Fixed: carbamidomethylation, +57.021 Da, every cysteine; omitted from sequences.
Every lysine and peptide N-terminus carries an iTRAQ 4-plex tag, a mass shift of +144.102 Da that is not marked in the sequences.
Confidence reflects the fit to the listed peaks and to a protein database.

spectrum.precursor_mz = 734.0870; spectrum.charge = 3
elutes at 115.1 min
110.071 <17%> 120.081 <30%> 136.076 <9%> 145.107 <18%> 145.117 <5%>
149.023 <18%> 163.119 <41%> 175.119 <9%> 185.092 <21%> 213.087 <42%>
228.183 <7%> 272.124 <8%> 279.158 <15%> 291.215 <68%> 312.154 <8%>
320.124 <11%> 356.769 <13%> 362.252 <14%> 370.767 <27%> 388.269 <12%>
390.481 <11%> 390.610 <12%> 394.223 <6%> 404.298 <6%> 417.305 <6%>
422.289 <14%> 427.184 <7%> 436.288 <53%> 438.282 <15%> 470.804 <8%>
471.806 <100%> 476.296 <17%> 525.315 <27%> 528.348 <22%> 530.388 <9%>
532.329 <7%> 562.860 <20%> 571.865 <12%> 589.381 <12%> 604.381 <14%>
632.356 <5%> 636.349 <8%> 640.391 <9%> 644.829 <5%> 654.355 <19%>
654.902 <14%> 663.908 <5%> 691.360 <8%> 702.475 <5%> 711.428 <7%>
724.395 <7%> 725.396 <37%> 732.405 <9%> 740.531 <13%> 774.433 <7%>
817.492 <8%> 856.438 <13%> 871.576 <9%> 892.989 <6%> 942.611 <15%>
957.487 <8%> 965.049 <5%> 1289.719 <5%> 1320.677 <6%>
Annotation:
F immonium 120.081
tag ion 145.107
y1+ 291.215
b4-NH3++ 362.252
b4++ 370.767
b1+ 417.305
b5++ 436.288
y2+ 438.282
b6++ 471.806
y3+ 525.315
b7++ 528.348
b2+ 530.388
b8-H2O++ 562.860
b8++ 571.865
y4-H2O+ 636.349
y4+ 654.355
b10-H2O++ 663.908
y5+ 725.396
b4+ 740.531
y6+ 856.438
b5+ 871.576
b6+ 942.611
y7+ 957.487
Leading candidate: KLPLMALSTTMAESFK
Conf.: 0.99
Molecular formula: C91[13C]9H170N21[15N]3O26S2
Theoretical neutral mass: 2199.2373 Da
Error: +0.9 ppm
Neutral mass: 2199.239 Da
Order not shown by the fragments: P3-L4

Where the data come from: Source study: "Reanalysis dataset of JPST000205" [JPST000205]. Source organism: Homo sapiens. Sample details: strain: HCT116; material: cells; health: colorectal cancer; itraq mix: metastatic clone (116, 117) vs non-metastatic parent clone (114, 115). Enzyme: trypsin. The instrument used was LTQ Orbitrap Velos.